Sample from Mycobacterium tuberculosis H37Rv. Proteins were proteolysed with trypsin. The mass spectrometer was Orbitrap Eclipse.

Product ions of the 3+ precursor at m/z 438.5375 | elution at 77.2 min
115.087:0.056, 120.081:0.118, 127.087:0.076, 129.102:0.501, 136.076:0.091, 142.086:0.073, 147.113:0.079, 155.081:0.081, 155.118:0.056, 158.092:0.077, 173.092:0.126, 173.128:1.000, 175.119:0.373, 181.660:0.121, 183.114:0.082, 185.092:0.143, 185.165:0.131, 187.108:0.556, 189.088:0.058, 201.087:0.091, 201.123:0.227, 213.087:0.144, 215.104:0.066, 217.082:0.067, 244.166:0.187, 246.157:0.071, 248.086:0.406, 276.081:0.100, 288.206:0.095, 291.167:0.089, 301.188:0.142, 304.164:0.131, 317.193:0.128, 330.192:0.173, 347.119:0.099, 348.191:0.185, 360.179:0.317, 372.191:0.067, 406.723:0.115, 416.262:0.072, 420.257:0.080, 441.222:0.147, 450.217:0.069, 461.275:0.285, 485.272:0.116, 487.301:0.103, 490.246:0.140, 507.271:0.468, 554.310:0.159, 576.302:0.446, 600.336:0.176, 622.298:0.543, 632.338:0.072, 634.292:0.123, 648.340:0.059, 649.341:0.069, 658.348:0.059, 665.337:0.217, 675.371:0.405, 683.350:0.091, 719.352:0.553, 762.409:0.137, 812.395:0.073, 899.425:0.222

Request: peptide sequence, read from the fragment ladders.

Precursor: m/z 438.5375; charge: 3+; neutral mass: 1312.591 Da.

Reading the y ions from the C-terminus, with water plus a proton (19.018) as the start:
y1 175.119: +156.101 = R
y2 304.164: +129.045 = E
y3 441.222: +137.058 = H
y4 554.310: +113.088 = L/I
y5 683.350: +129.040 = E
y6 812.395: +129.045 = E
y7 899.425: +87.030 = S
How far from the last y ion to MH+? 414.17 = an open gap

What the steps support is [414.17]SEELHER; they leave the rest open. Each L may be isoleucine.

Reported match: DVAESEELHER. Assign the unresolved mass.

DVAE weighs 414.175, for the gap of 414.17.
Peptide mass: 1312.590 Da (calculated).

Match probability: 99%
Marked peaks: y1-NH3 158.092, y1 175.119, a2 187.108, b2 215.104, y2 304.164, y3 441.222, y7(2+) 450.217, y4 554.310, y5-H2O 665.337, y5 683.350, y6 812.395, y7 899.425